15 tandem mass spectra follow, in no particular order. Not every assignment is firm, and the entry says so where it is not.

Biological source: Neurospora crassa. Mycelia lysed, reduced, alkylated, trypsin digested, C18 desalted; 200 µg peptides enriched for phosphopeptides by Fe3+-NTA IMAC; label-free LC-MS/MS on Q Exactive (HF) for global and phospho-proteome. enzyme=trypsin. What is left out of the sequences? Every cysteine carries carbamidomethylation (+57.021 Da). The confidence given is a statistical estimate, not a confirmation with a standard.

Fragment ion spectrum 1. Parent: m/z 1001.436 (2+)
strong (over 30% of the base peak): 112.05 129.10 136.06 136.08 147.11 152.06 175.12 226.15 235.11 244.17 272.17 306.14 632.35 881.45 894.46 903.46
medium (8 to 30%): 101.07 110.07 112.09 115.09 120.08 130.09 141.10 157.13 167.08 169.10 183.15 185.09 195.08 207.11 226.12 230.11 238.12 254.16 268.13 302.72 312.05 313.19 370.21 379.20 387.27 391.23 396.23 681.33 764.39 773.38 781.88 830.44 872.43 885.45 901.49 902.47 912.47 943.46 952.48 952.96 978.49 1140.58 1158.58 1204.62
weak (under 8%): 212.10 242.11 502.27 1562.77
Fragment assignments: 147.11 [y1], 244.17 [y2], 235.11 [b2], 306.14 [b3], 901.49 [b8], 129.10 [y1-H2O], 130.09 [y1-NH3], 226.15 [y2-H2O], 313.19 [y3-H3PO4], 502.27 [b5-H2O], 1204.62 [b11-H3PO4], 207.11 [a2], 101.07 [imm. Q], 110.07 [imm. H], 112.09 [imm. R-NH3], 136.08 [imm. Y]
Match: YAAITQPRPHS(ph)GMTS(ph)PK
Probability: 55%
Other candidates: YAAITQPRPHSGMT(ph)S(ph)PK (25%); YAAITQPRPHS(ph)GMT(ph)SPK (5%); something else (15%)
Localization is not certain.

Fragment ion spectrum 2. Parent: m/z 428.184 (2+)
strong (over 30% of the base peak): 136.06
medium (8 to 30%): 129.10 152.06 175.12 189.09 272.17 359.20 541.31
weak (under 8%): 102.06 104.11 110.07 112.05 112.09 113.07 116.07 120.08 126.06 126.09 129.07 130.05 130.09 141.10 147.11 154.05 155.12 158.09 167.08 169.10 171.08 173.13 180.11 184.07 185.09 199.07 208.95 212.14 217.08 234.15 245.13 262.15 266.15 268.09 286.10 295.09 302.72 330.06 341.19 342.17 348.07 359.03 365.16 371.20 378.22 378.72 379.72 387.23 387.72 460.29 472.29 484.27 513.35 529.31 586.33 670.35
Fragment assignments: 175.12 [y1], 262.15 [y2], 359.20 [y3], 472.29 [y4], 217.08 [b2], 158.09 [y1-NH3], 245.13 [y2-NH3], 341.19 [y3-H2O], 342.17 [y3-NH3], 541.31 [y5-H3PO4], 670.35 [y6-H3PO4], 199.07 [b2-H2O], 286.10 [b3-H3PO4], 189.09 [a2], 102.06 [imm. E], 112.09 [imm. R-NH3]
Match: SES(ph)LPSR
Probability: 99%
Chemical formula: C31H55N10O16P
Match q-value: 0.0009

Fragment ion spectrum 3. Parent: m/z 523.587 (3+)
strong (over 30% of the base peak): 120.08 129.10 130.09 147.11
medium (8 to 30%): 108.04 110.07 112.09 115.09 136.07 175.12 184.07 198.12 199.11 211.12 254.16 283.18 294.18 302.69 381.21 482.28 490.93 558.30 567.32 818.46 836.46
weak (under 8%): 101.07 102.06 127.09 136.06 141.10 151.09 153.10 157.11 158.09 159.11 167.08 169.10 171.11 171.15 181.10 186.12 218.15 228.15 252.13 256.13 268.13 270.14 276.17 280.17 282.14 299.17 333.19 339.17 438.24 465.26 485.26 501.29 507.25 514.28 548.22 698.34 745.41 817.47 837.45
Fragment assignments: 175.12 [y1], 333.19 [y3], 558.30 [y5], 186.12 [b3++], 157.11 [y1-H2O], 158.09 [y1-NH3], 507.25 [y9-H3PO4++], 698.34 [b6-H2O], 490.93 [precursor-H3PO4+++], 101.07 [imm. Q], 102.06 [imm. E], 112.09 [imm. R-NH3]
Match: RTLSEES(ph)KPQTGR
Probability: 60%
Other candidates: RTLS(ph)EESKPQTGR (20%); RT(ph)LSEESKPQTGR (10%)
Localization is not certain.

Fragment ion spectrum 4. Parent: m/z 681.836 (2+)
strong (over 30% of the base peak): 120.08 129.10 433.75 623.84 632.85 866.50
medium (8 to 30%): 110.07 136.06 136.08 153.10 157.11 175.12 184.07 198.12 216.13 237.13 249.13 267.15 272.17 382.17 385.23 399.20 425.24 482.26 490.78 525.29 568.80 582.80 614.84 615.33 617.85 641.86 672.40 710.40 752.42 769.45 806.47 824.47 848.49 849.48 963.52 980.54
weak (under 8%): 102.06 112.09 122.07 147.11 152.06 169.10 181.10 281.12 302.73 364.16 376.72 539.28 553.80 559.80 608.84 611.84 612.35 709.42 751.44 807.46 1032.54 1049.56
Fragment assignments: 175.12 [y1], 272.17 [y2], 672.40 [y5], 769.45 [y6], 385.23 [y6++], 866.50 [y7], 433.75 [y7++], 980.54 [y8], 490.78 [y8++], 216.13 [b2], 157.11 [y1-H2O], 752.42 [y6-NH3], 376.72 [y6-NH3++], 849.48 [y7-NH3], 425.24 [y7-NH3++], 963.52 [y8-NH3], 482.26 [y8-NH3++], 1049.56 [y9-H3PO4], 525.29 [y9-H3PO4++], 568.80 [y10-H3PO4++], 198.12 [b2-H2O], 399.20 [b4-H3PO4], 632.85 [precursor-H3PO4++], 112.09 [imm. R-NH3], 120.08 [imm. F]
Match: KSS(ph)NPPPFRPR
Probability: 99%
Chemical formula: C57H92N19O18P

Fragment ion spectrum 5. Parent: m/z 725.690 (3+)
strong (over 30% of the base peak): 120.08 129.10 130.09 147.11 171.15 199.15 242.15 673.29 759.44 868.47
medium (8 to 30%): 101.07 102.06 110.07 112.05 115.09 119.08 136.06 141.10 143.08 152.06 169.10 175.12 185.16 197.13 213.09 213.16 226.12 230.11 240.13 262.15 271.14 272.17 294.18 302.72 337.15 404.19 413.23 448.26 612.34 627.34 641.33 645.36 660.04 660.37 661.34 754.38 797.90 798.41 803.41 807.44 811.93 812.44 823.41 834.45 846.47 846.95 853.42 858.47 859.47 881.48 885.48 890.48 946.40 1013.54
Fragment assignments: 175.12 [y1], 262.15 [y2], 448.26 [y4], 759.44 [y7], 143.08 [b2], 242.15 [b3], 645.36 [y6-NH3], 885.48 [y9-H3PO4], 1013.54 [y11-H3PO4], 673.29 [y14-NH3++], 661.34 [y15-H3PO4++], 754.38 [y17-H3PO4++], 797.90 [y18-H3PO4++], 115.09 [a2], 271.14 [int(VGGG)], 101.07 [imm. Q], 110.07 [imm. H]
Match: AAVLQSSVGGGHGAGS(ph)PTLSVSR
Probability: 99%
Chemical formula: C87H148N29O34P

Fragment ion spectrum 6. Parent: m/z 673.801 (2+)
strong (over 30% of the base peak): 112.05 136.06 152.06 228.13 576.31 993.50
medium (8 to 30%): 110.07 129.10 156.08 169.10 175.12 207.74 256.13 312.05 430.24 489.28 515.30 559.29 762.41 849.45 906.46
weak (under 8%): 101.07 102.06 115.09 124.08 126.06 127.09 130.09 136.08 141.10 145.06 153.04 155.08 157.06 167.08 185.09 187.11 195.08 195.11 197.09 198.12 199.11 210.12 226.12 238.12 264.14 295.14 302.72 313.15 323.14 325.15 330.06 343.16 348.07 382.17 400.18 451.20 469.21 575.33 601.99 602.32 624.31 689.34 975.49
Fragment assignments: 175.12 [y1], 489.28 [y5], 576.31 [y6], 762.41 [y8], 849.45 [y9], 906.46 [y10], 993.50 [y11], 559.29 [y6-NH3], 975.49 [y11-H2O], 157.06 [b2-H3PO4], 256.13 [b3-H3PO4], 343.16 [b4-H3PO4], 400.18 [b5-H3PO4]
Match: S(ph)SVSGSSVSGSGLR
Probability: 55%
Other candidates: SS(ph)VSGSSVSGSGLR (45%)
Localization is not certain.

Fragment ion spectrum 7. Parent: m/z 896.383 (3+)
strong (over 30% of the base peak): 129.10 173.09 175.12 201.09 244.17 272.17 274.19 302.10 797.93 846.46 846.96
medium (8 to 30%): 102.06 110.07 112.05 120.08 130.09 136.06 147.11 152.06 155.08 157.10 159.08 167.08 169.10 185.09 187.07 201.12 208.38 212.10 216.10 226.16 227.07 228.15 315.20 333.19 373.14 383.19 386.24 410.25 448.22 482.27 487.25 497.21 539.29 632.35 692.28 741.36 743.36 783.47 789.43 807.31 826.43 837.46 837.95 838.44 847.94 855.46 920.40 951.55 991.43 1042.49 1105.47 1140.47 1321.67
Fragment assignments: 175.12 [y1], 333.19 [y3], 448.22 [y4], 692.28 [y6], 807.31 [y7], 920.40 [y8], 991.43 [y9], 1105.47 [y10], 228.15 [b2], 1140.47 [b10], 216.10 [y4-NH3++], 410.25 [b4-H3PO4], 826.43 [b8-H3PO4], 497.21 [b9-H2O++], 1042.49 [b10-H3PO4], 102.06 [imm. E]
Match: RAS(ph)LSTNNSELAEENAIDEDDSAR
Probability: 70%
Other candidates: RASLS(ph)TNNSELAEENAIDEDDSAR (20%); RASLST(ph)NNSELAEENAIDEDDSAR (5%)
Localization is not certain.

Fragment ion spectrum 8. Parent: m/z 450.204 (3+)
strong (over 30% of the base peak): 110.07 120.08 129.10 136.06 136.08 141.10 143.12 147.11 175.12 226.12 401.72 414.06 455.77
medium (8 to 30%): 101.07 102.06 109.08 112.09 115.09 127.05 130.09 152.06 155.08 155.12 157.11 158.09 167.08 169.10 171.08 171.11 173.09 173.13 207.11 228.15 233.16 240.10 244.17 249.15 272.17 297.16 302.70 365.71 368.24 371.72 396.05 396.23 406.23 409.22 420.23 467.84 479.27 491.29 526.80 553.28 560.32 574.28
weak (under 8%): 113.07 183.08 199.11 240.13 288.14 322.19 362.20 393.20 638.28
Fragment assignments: 175.12 [y1], 322.19 [y2], 409.22 [y3], 553.28 [y5], 228.15 [b2], 157.11 [y1-H2O], 158.09 [y1-NH3], 297.16 [b3-H3PO4], 396.23 [b4-H3PO4], 249.15 [b5-H3PO4++], 112.09 [imm. R-NH3], 120.08 [imm. F]
Match: RAS(ph)VTSNGSSFR
Probability: 85%
Other candidates: RASVT(ph)SNGSSFR (10%)
Localization is not certain.
Chemical formula: C51H86N19O22P

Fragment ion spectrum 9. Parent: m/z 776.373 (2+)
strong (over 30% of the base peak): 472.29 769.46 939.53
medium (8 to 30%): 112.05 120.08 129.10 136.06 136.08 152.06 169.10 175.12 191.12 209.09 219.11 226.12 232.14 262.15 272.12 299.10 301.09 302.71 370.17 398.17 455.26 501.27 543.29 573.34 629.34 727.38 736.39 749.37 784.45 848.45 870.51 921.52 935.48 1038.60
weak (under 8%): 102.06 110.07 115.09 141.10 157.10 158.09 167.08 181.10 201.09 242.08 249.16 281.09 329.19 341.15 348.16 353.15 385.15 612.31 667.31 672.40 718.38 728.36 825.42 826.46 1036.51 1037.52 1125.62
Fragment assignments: 175.12 [y1], 262.15 [y2], 472.29 [y4], 573.34 [y5], 672.40 [y6], 769.46 [y7], 870.51 [y8], 1037.52 [y9], 612.31 [y11++], 157.10 [b2], 272.12 [b3], 158.09 [y1-NH3], 455.26 [y4-NH3], 939.53 [y9-H3PO4], 1038.60 [y10-H3PO4], 1125.62 [y11-H3PO4], 398.17 [b5-H2O], 129.10 [a2], 727.38 [precursor-H3PO4++]
Match: VGDGSVS(ph)TPVTPISR
Probability: 90%
Other candidates: VGDGSVST(ph)PVTPISR (5%)
Localization is not certain.
Chemical formula: C62H107N18O26P
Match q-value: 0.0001

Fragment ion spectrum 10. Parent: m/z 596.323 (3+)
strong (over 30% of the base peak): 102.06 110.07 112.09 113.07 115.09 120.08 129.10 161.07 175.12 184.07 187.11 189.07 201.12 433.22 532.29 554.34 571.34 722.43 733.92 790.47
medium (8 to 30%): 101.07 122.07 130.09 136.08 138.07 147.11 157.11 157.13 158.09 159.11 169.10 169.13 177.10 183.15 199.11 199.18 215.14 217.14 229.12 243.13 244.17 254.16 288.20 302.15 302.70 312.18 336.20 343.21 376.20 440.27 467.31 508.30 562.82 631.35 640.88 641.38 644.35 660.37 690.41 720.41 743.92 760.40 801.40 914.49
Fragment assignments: 175.12 [y1], 376.20 [y4], 433.22 [y5], 532.29 [y6], 631.35 [y7], 760.40 [y8], 215.14 [b2], 801.40 [b7], 914.49 [b8], 157.11 [y1-H2O], 158.09 [y1-NH3], 102.06 [imm. E], 112.09 [imm. R-NH3]
Match: LTKDDIDIIEVVGGGSR
Probability: 99%
Chemical formula: C76H131N21O28
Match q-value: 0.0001

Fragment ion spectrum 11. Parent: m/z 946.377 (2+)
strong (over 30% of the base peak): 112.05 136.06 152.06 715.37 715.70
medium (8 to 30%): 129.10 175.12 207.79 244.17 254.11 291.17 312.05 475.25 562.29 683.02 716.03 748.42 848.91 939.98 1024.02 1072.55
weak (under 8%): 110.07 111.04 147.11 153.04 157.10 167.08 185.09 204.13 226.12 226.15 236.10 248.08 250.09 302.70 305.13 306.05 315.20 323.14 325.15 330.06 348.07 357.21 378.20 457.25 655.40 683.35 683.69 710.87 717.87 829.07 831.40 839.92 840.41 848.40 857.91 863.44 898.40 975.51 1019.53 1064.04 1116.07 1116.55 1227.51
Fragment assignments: 147.11 [y1], 204.13 [y2], 291.17 [y3], 378.20 [y4], 475.25 [y5], 562.29 [y6], 863.44 [y9], 129.10 [y1-H2O], 457.25 [y5-H2O], 110.07 [imm. H]
Match: LGSS(ph)HS(ph)NADSTLSPSSGK
Probability: 45%
Other candidates: LGS(ph)SHS(ph)NADSTLSPSSGK (25%); LGS(ph)S(ph)HSNADSTLSPSSGK (5%); something else (25%)
Localization is not certain.

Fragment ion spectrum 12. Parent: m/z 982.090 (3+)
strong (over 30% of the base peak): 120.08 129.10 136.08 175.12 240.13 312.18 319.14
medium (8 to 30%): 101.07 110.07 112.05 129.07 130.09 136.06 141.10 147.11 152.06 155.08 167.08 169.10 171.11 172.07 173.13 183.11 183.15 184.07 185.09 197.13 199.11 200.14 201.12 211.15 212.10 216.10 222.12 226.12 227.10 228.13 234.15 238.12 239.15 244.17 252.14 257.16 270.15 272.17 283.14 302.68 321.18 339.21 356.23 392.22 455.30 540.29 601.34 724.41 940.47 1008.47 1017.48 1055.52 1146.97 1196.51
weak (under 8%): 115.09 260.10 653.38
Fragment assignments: 147.11 [y1], 234.15 [y2], 321.18 [y3], 392.22 [y4], 257.16 [b2], 356.23 [b3], 455.30 [b4], 129.10 [y1-H2O], 130.09 [y1-NH3], 1146.97 [y20-H3PO4++], 1196.51 [y21-H3PO4++], 239.15 [b2-H2O], 240.13 [b2-NH3], 120.08 [b2-H2O++], 339.21 [b3-NH3], 101.07 [imm. Q]
Match: KQVVVLS(ph)DDDDDDEEEREEQVASSK
Probability: 90%
Chemical formula: C115H187N32O56P
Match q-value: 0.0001

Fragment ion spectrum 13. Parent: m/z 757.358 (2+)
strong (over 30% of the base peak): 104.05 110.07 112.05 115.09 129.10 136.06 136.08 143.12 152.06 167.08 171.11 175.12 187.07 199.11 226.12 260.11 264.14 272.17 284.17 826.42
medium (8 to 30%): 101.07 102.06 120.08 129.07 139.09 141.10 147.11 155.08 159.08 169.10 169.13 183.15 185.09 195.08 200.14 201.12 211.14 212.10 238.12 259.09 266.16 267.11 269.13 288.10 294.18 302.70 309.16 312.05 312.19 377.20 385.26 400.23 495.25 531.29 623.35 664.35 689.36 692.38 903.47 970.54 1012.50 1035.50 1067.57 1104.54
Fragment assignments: 147.11 [y1], 284.17 [y2], 623.35 [y5], 199.11 [b2], 312.19 [b3], 129.10 [y1-H2O], 692.38 [y6-H3PO4], 903.47 [y8-H3PO4], 1104.54 [y10-H3PO4], 294.18 [b3-H2O], 495.25 [b5-H2O], 171.11 [a2], 102.06 [imm. E], 110.07 [imm. H]
Match: TPLSNPNS(ph)PIEHK
Probability: 95%
Chemical formula: C62H101N18O24P
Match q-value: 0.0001

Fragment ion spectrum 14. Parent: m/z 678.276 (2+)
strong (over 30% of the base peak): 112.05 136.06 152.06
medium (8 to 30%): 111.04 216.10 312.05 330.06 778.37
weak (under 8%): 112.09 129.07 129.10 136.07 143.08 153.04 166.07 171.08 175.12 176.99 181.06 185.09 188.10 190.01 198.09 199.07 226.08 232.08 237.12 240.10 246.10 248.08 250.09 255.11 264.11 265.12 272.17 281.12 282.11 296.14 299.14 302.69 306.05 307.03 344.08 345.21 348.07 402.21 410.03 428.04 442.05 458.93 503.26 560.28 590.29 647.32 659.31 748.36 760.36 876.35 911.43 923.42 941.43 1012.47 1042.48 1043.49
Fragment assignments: 175.12 [y1], 876.35 [y8], 216.10 [b2], 402.21 [y4-H3PO4], 503.26 [y5-H3PO4], 590.29 [y6-H3PO4], 778.37 [y8-H3PO4], 941.43 [y9-H3PO4], 1042.48 [y10-H3PO4], 198.09 [b2-H2O], 199.07 [b2-NH3], 299.14 [b3-H2O], 188.10 [a2], 112.09 [imm. R-NH3], 136.07 [imm. Y]
Match: NTTYTSSTASS(ph)R
Probability: 45%
Other candidates: NTTYTSSTAS(ph)SR (40%); NTTYTSST(ph)ASSR (5%)
Localization is not certain.

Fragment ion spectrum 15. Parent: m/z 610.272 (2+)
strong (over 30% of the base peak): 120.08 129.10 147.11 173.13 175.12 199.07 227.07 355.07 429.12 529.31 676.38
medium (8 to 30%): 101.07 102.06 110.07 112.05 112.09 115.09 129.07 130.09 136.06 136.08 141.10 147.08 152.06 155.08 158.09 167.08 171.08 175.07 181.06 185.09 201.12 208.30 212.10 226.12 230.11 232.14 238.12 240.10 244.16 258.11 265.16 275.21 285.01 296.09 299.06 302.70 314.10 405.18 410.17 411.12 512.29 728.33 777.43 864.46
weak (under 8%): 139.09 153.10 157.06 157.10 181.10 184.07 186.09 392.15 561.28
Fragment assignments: 175.12 [y1], 529.31 [y5], 265.16 [y5++], 676.38 [y6], 777.43 [y7], 864.46 [y8], 175.07 [b2], 158.09 [y1-NH3], 157.06 [b2-H2O], 258.11 [b3-H3PO4], 147.08 [a2], 561.28 [precursor-H3PO4++], 112.09 [imm. R-NH3], 120.08 [imm. F]
Match: SST(ph)STFPGTVR
Probability: 40%
Other candidates: SS(ph)TSTFPGTVR (35%); S(ph)STSTFPGTVR (20%)
Localization is not certain.